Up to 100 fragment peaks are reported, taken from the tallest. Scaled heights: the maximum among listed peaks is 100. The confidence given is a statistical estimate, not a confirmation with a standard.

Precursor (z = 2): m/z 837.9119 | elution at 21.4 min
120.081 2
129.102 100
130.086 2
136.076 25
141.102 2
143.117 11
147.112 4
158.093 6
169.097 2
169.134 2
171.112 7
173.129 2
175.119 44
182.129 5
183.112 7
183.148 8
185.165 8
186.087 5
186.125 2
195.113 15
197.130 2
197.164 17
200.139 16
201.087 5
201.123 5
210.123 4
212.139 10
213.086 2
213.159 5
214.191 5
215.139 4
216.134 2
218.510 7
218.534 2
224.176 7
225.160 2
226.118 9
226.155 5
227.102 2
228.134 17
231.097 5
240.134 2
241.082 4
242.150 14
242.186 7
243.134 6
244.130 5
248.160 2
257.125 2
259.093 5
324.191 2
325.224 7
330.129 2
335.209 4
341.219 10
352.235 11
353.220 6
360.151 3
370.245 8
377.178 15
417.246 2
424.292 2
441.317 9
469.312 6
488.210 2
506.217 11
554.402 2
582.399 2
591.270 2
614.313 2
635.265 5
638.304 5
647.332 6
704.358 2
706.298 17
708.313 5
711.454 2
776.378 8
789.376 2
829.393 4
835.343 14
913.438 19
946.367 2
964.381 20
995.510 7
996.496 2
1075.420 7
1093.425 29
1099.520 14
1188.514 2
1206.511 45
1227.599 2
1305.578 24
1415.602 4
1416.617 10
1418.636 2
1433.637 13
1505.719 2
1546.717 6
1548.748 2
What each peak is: y1 at 175.119 | y3 at 377.178 | y4 at 506.217 | y5 at 635.265 | y6 at 706.298 | y7 at 835.343 | y8 at 964.381 | y9 at 1093.425 | y10 at 1206.511 | y11 at 1305.578 | y12 at 1433.637 | y13 at 1546.717 | b2 at 242.186 | b3 at 370.245 | b4 at 469.312 | b5 at 582.399 | y1-17 at 158.093 | y3-17 at 360.151 | y4-18 at 488.210 | y8-18 at 946.367 | y9-18 at 1075.420 | y12-17 at 1416.617 | y12-18(2+) at 708.313 | b2-18 at 224.176 | b2-17 at 225.160 | b3-18 at 352.235 | b3-17 at 353.220 | a2 at 214.191 | a4 at 441.317 | a5 at 554.402 | precursor-17(2+) at 829.393 | int VL-28 at 185.165 | int QV-28 at 200.139 | int EA at 201.087 | int VL at 213.159 | int LE-28 at 215.139 | int QV at 228.134 | int EE-28 at 231.097 | int EE-18 at 241.082 | int IQ at 242.150 | int LE at 243.134 | int EE at 259.093 | int EEA at 330.129 | int IQV at 341.219
Suggested sequence: KIQVLEEEAEESDR
ID confidence: 99%
Explained intensity: 54% | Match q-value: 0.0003 | Stretches of unproven order: S12-D13

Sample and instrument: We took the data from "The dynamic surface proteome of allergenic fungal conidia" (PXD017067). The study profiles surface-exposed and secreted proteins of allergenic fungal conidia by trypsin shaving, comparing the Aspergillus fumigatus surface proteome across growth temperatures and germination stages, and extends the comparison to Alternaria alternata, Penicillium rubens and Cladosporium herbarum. Recorded for this sample: organism: Alternaria alternata; material: resting conidia. Proteins were cut into peptides with trypsin. MS/MS acquired on Q Exactive.